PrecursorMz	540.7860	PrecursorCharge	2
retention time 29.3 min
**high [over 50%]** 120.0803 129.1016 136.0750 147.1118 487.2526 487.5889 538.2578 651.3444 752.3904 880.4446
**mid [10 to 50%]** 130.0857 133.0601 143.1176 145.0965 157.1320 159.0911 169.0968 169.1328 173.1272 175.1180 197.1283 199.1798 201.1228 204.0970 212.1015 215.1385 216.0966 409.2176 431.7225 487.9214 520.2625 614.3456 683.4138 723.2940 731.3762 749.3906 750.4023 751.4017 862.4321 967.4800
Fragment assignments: 120.0803 -> imm F; 173.1272 -> a_2; 175.1180 -> y_1; 197.1283 -> int(TI-H2O); 201.1228 -> b_2; 215.1385 -> int(TI); 216.0966 -> int(SQ); 409.2176 -> y_3; 431.7225 -> y_7-H2O++; 538.2578 -> y_4; 651.3444 -> y_5; 752.3904 -> y_6; 862.4321 -> y_7-H2O; 880.4446 -> y_7; 967.4800 -> y_8
Sequence: LSQTIEFSR (very strong, 99%)
Modified residues: none
Elemental formula: C47H77N13O16
Monoisotopic mass: 1079.5611 Da
Precursor error: -3.4 ppm
Explained intensity: 47%
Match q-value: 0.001
Protein match: B-box type zinc finger protein ncl-1 (ncl-1, P34611)
Position in protein: 358-366
Protein's organism: Caenorhabditis elegans
Residues whose order the peaks leave open: F7-S8

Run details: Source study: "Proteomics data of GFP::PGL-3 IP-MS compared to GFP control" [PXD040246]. Source species: Caenorhabditis elegans. Recorded for this sample: material: embryos; treatment: heat stress (26 °C); extract: GFP-Trap immunoprecipitation. enzyme=trypsin. Recorded with HCD fragmentation (instrument: Orbitrap Exploris 480).